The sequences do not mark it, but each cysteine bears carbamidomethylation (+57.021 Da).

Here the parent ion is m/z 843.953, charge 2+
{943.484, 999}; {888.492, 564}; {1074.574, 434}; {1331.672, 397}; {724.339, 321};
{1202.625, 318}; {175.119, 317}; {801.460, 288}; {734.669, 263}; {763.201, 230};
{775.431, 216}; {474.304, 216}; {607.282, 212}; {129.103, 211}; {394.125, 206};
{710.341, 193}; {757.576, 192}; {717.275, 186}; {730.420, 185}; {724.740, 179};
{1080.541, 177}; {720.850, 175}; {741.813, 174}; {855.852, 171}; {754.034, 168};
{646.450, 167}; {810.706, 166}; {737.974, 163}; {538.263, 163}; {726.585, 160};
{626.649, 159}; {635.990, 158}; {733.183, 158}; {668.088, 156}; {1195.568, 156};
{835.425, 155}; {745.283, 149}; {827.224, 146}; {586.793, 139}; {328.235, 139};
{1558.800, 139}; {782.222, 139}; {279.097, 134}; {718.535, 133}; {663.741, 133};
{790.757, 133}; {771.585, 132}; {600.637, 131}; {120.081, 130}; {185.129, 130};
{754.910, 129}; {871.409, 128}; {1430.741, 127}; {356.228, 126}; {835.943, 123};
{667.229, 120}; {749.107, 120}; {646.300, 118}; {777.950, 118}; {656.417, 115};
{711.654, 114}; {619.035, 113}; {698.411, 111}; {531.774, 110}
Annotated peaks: -
Proposed peptide: none found
Neutral mass: 1685.891 Da

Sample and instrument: Enzymatic digestion was performed using trypsin. Acquisition: HCD on Q Exactive HF.